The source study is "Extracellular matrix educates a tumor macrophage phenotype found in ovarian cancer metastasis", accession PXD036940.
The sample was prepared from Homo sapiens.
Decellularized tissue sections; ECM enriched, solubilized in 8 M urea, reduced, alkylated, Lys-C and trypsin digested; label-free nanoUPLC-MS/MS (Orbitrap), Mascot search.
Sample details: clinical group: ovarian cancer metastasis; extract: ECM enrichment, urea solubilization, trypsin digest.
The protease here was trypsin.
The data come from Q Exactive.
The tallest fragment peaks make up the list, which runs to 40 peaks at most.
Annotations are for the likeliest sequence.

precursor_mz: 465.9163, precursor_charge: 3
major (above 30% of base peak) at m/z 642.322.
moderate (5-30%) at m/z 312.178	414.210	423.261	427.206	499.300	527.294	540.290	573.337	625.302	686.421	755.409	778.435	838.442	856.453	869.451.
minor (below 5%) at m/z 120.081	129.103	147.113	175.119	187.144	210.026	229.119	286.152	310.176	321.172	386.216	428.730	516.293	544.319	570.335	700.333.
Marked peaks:
- 175.12: y1 +R
- 312.18: y2 +H
- 427.21: y3 +D
- 540.29: y4 +L
- 321.17: y5^2+ +T
- 869.45: y7 +N[Deamidated]I
- 286.15: b2 +RE
- 414.21: b3 +Q
- 527.29: b4 +I
- 642.32: b5 +N[Deamidated]
- 755.41: b6 +I
- 856.45: b7 +T
- 428.73: b7^2+
- 838.44: b7-18
- 386.22: a3
- 499.30: a4
- 229.12: int(IN[Deamidated])
Proposed peptides: {"REQIN[Deamidated]ITLDHR": "very high, 99%"}
Modified residues: deamidation on N5
Elemental formula: C58H98N20O20
Bonds covered: 9 of 10
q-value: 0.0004
Precursor neutral mass: 1394.727 Da
Residues the ladder does not order: R1-E2